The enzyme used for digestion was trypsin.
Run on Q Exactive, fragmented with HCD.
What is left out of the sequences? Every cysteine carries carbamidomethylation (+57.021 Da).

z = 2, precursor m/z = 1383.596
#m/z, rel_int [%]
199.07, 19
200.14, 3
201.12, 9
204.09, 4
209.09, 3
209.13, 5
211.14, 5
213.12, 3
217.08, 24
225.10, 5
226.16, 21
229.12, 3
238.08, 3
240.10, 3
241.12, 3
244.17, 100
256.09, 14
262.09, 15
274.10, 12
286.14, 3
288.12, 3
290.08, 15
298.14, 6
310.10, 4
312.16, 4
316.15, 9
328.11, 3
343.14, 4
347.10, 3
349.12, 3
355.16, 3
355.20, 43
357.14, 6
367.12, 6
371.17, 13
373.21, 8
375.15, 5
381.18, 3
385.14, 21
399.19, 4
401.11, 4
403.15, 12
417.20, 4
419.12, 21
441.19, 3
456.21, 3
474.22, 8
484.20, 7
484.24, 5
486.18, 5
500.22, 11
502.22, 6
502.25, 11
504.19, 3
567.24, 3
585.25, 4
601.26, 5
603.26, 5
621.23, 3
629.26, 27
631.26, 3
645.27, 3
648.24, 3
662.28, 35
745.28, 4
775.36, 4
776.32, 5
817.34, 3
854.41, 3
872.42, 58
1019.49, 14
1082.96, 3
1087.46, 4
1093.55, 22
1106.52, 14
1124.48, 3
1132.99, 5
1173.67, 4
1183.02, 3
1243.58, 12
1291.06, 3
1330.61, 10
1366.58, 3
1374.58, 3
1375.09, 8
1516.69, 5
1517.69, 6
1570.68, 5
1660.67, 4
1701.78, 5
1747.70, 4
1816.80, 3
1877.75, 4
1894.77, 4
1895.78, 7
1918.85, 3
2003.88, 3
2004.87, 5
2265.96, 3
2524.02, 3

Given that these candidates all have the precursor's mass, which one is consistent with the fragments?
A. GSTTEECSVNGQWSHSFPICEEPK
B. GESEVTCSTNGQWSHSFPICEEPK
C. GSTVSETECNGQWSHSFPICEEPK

Answer B: GESEVTCSTNGQWSHSFPICEEPK. Matched b and y fragment ions: 16 for A, 20 for B and 16 for C.

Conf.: 99%
Interpreted peaks: 244.17 y2; 373.21 y3; 502.25 y4; 662.28 y5; 775.36 y6; 872.42 y7; 1019.49 y8; 1106.52 y9; 1243.58 y10; 1330.61 y11; 1516.69 y12; 1701.78 y14; 2003.88 y17; 274.10 b3; 403.15 b4; 502.22 b5; 603.26 b6; 1660.67 b15; 1747.70 b16; 1894.77 b17; 226.16 y2-H2O; 355.20 y3-H2O; 484.24 y4-H2O; 854.41 y7-H2O; 256.09 b3-H2O; 385.14 b4-H2O; 484.20 b5-H2O; 585.25 b6-H2O; 745.28 b7-H2O; 1877.75 b17-NH3; 375.15 a4; 474.22 a5; 1374.58 precursor-H2O²⁺; 1375.09 precursor-NH3²⁺; 199.07 internal ES-H2O; 201.12 internal VT; 211.14 internal PI; 217.08 internal ES; 225.10 internal SH; 229.12 internal EV; 262.09 internal TC; 290.08 internal CE; 298.14 internal SEV-H2O; 316.15 internal SEV; 349.12 internal TCS; 371.17 internal PIC; 401.11 internal CEE-H2O; 417.20 internal SEVT; 419.12 internal CEE; 500.22 internal PICE; 629.26 internal PICEE; 1517.69 y12+i; 1895.78 b17+i; 2004.87 y17+i